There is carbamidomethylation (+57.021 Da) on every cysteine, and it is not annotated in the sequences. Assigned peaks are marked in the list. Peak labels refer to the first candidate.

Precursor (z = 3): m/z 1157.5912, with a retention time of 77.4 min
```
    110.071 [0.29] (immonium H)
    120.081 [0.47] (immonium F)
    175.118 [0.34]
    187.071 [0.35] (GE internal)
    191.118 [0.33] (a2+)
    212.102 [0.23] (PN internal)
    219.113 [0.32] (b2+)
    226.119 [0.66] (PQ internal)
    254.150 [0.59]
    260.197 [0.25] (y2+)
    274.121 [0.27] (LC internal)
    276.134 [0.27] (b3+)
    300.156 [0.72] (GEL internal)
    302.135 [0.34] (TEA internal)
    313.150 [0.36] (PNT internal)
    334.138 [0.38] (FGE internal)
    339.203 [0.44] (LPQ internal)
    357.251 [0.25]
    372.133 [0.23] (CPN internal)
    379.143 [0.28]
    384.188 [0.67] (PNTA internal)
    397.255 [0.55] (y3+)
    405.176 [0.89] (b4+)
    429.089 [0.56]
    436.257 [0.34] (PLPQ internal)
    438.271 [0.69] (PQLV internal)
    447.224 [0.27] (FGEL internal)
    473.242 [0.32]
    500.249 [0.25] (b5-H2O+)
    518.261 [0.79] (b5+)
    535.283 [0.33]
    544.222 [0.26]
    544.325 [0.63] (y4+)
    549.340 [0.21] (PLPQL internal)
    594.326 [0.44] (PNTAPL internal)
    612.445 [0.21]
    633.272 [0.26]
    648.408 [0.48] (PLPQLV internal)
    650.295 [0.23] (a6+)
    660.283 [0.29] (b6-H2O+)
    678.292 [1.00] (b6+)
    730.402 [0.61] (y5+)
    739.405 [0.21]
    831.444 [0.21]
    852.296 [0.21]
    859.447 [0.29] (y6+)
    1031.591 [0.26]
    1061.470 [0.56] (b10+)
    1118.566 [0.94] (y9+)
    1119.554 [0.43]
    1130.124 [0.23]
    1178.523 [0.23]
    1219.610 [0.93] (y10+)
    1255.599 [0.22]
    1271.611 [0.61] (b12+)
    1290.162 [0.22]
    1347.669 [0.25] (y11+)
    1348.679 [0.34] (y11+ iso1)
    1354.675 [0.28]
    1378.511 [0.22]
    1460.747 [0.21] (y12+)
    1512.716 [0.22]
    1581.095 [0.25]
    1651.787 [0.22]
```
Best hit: AFGELCPNTAPLPQLVTEALQTGTTEWFHLK via the M+1 peak
Probability correct: 0.90
Modified residues: only the fixed ones; Monoisotopic mass: 3468.7388 Da; Bonds covered: 16 of 30; Precursor neutral mass: 3469.752 Da (M+1 peak)

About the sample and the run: The sample originates from Homo sapiens. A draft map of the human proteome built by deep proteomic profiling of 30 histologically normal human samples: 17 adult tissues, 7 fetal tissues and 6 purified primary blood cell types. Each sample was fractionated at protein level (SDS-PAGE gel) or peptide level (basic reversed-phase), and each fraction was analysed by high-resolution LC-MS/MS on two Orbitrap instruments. Experimental condition: clinical group: histologically normal; time: adult; material: platelets; extract: SDS-PAGE gel protein fractionation; method: gel fractionation, LTQ Orbitrap Velos; fraction: 29. The enzyme used for digestion was trypsin. Fragment ions were generated by HCD.